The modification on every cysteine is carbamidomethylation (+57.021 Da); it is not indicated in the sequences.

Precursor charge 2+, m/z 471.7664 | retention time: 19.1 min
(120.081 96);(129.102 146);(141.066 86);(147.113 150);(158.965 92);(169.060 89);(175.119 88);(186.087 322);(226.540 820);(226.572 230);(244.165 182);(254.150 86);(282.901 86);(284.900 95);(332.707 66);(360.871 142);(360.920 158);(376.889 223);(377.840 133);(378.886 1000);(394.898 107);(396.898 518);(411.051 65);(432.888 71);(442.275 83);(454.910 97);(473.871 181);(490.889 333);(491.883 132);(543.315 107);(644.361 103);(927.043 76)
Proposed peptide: ANITTPTPK
Confidence in the match: 50%
Alternatives: ANLTTPTPK, 50%
Precursor neutral mass: 941.518 Da
Explained peaks (best match):
| m/z | ion |
|---|---|
| 147.113 | y_1 |
| 244.165 | y_2 |
| 543.315 | y_5 |
| 644.361 | y_6 |
| 186.087 | b_2 |
| 129.102 | y_1-H2O |
| 169.060 | b_2-NH3 |

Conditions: Taxonomy: Fomitopsis pinicola. Enzyme: trypsin. The instrument in this experiment was Orbitrap Exploris 480.